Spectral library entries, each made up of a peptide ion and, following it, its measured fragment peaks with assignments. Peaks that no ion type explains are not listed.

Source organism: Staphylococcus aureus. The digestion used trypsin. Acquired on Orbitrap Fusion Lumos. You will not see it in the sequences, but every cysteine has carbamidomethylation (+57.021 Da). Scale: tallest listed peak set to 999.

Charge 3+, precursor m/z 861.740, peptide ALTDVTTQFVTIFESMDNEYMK
120.080 660 (Imm-F); 130.086 108 (y1-NH3); 136.075 129 (Imm-Y); 147.112 129 (y1); 157.133 323 (a2)
185.128 317 (b2); 277.118 225 (y4-NH3 2+); 278.152 155 (y2); 331.161 121 (internal-TTQ); 441.218 279 (y3)
500.274 131 (b5); 601.321 160 (b6); 684.307 322 (y5); 799.332 536 (y6); 812.399 200 (b8-H2O)
830.421 233 (b8); 930.369 298 (y7); 977.483 447 (b9); 1017.403 999 (y8); 1146.432 771 (y9)
1159.586 231 (b11-H2O); 1293.510 966 (y10); 1406.603 368 (y11); 1507.636 251 (y12)
Confidence in the match: near certain

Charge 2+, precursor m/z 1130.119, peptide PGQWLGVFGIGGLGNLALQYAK
255.145 97 (a3); 283.140 823 (b3); 381.214 211 (y3); 441.224 308 (a4); 469.219 447 (b4)
491.259 89 (y4-H2O); 492.244 87 (y4-NH3); 509.270 152 (y4); 554.311 289 (a5); 582.305 327 (b5)
622.355 150 (y5); 639.328 180 (b6); 693.391 270 (y6); 710.397 245 (a7); 738.394 243 (b7)
806.476 151 (y7); 977.537 362 (y9); 1055.563 92 (b10); 1147.636 214 (y11); 1204.671 806 (y12)
1374.770 770 (y14); 1521.841 999 (y15); 1566.838 265 (b16); 1677.931 694 (y17)
Confidence in the match: near certain

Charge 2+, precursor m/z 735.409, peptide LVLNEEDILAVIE
148.060 301 (y1); 185.128 95 (internal-LA); 185.164 432 (a2); 213.158 345 (b2); 243.132 132 (y2-H2O)
261.144 878 (y2); 357.174 152 (internal-LNE); 813.400 958 (b7); 909.462 280 (b8-NH3); 926.483 999 (b8)
1039.565 240 (b9); 1110.594 288 (b10)
Confidence in the match: near certain

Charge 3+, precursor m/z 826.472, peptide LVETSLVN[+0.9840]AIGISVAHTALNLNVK
171.112 70 (internal-IG); 185.164 541 (a2); 201.123 79 (internal-SL); 213.159 341 (b2); 342.203 120 (b3)
357.176 85 (internal-N[+0.9840]AIG); 360.224 76 (y3); 431.213 68 (internal-ETSL); 512.276 141 (b5-H2O); 587.348 86 (y5)
625.357 71 (b6-H2O); 771.473 174 (y7); 859.473 64 (y17-H2O 2+); 872.523 212 (y8); 1009.574 396 (y9)
1080.616 451 (y10); 1179.683 174 (y11); 1266.717 755 (y12); 1379.784 64 (y13); 1419.792 74 (y14-NH3)
1436.822 979 (y14); 1549.910 489 (y15); 1620.934 197 (y16); 1718.944 121 (y17-NH3); 1735.970 999 (y17)
1835.042 768 (y18); 1948.131 210 (y19)
Confidence in the match: very likely

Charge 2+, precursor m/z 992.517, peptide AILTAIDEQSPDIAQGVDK
157.133 247 (a2); 185.128 442 (b2); 381.250 339 (b4-H2O); 399.255 274 (b4); 418.229 434 (y4)
452.290 321 (b5-H2O); 470.296 420 (b5); 546.287 437 (y5); 617.325 815 (y6); 730.409 518 (y7)
942.486 999 (y9); 1029.514 925 (y10)
Confidence in the match: near certain